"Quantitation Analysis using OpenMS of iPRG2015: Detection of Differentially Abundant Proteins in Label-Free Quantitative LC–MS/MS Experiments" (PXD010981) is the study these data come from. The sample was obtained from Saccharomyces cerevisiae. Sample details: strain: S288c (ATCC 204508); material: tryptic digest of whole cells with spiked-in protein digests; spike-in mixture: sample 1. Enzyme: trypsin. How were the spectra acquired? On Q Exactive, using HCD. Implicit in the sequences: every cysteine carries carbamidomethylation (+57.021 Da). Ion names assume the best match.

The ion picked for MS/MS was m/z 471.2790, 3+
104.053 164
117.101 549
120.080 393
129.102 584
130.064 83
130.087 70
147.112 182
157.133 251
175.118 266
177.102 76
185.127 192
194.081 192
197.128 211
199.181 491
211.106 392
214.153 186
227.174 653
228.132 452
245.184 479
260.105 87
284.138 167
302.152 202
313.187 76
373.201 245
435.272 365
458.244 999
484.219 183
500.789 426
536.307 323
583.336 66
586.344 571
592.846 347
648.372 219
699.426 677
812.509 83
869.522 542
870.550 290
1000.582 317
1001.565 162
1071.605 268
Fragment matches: 104.05 [immonium M]; 157.13 [internal-LA-CO]; 175.12 [y1]; 185.13 [internal-LA]; 199.18 [internal-LL-CO]; 211.11 [b2-NH3]; 227.17 [internal-LL]; 228.13 [b2]; 260.11 [internal-AMG]; 284.14 [internal-PW]; 302.15 [internal-MGL]; 313.19 [internal-QLA]; 435.27 [y7++]; 458.24 [y3]; 500.79 [y8++]; 536.31 [y9++]; 586.34 [y4]; 592.85 [y10++]; 648.37 [y11-NH3++]; 699.43 [y5]; 812.51 [y6]; 869.52 [y7]; 1000.58 [y8]; 1071.61 [y9]
Putative peptide: VQLAMGLLKPWR [99%]
Formula: C66H110N18O14S
Precursor error: -1.3 ppm
Explained intensity: 68%
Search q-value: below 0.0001
Precursor neutral mass: 1410.815 Da